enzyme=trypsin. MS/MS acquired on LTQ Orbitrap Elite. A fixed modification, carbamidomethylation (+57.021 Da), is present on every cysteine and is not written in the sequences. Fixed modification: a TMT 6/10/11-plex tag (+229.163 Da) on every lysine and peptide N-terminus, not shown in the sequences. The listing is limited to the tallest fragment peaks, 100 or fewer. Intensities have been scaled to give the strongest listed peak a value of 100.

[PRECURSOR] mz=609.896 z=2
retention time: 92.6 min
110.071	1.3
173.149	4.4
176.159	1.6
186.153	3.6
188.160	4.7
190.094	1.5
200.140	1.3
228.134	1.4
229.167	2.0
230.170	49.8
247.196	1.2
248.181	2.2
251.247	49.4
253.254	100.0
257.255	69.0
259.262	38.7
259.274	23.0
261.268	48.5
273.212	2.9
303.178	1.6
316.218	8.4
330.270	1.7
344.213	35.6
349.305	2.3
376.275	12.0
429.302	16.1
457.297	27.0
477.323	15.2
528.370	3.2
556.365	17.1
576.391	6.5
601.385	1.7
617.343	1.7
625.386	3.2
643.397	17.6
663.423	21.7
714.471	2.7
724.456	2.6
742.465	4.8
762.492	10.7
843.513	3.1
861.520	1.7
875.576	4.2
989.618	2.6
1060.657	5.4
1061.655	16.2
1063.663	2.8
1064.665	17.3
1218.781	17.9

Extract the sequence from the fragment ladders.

The precursor has m/z 609.896 and charge 2+, which gives a neutral mass of 1217.777 Da.

The y-ion series, read from the C-terminus, with a start of 19.018 (water plus a proton):
y1 376.275: +357.257 = K(+229.16)
y2 477.323: +101.048 = T
y3 576.391: +99.068 = V
y4 663.423: +87.032 = S
y5 762.492: +99.069 = V
y6 875.576: +113.084 = L/I
How far from the last y ion to MH+? 343.21 = N with the terminal +229.16

b ladder (N-terminus first), start = proton (1.007):
b1 344.213: +343.206 = N with the terminal +229.16
b2 457.297: +113.084 = L/I
b3 556.365: +99.068 = V
b4 643.397: +87.032 = S
b5 742.465: +99.068 = V
b6 843.513: +101.048 = T
Delta mass, final b ion to full peptide (MH+ minus water): 357.26 = K(+229.16)

Sequence matched: NLVSVTK (theoretical mass 1217.775 Da). The masses do not tell L from I, so that choice is not read from the ladders.

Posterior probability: 0.99
What each peak is:
intact tag	230.170
b1	344.213
b2	457.297
y4	663.423
parent	1218.781
b4	643.397
b3	556.365
a2	429.302
y2	477.323
y1	376.275
y5	762.492
a1	316.218
y3	576.391
b5	742.465
y6	875.576
b4-H2O	625.386
a3	528.370
b6	843.513
a5	714.471
b5-H2O	724.456
parent-NH3(2+)	601.385